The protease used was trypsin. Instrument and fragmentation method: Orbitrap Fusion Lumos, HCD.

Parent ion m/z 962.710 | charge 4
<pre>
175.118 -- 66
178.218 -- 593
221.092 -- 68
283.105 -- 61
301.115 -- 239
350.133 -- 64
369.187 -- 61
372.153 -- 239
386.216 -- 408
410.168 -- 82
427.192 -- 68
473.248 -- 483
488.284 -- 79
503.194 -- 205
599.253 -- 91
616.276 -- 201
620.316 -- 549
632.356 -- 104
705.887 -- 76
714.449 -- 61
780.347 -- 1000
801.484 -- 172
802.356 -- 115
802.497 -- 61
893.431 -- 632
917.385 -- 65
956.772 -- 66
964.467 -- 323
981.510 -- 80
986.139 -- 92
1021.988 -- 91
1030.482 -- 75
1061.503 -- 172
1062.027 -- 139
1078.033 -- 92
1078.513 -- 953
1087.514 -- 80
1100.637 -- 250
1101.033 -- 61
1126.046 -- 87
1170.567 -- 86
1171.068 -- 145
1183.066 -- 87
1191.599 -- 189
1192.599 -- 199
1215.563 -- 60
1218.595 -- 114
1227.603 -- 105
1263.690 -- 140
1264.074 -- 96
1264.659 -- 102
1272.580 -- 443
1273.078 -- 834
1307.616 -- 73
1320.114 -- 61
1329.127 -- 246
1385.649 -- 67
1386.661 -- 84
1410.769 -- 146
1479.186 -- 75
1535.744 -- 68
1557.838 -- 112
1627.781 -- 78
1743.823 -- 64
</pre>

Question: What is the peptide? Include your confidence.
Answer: DGQAMLWDLNEGK(+114.04)HLYTLDGGDIINALC(+57.02)FSPNR
Confidence: almost certain, 99%

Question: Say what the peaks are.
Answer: y1 (175.118) | b3-H2O (283.105) | b3 (301.115) | y3-NH3 (369.187) | b4 (372.153) | y3 (386.216) | y4 (473.248) | b5 (503.194) | b6-NH3 (599.253) | b6 (616.276) | y5 (620.316) | y6 (780.347) | b7 (802.356) | y7 (893.431) | b8 (917.385) | y8 (964.467) | y9 (1078.513) | y10 (1191.599) | y10 isotope (1192.599) | b22-NH3++ (1264.074) | b22++ (1272.580) | b22++ isotope (1273.078) | b23-H2O++ (1320.114) | b23++ (1329.127)

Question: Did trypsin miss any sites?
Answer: Count: 0.

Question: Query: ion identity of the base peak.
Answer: m/z 780.347, ion y6, the last 6 residues (CFSPNR), charge 1+.

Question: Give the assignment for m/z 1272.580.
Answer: The ion b22++ gives the peak at m/z 1272.580; it corresponds to the first 22 residues (DGQAMLWDLNEGKHLYTLDGGD), charge 2+.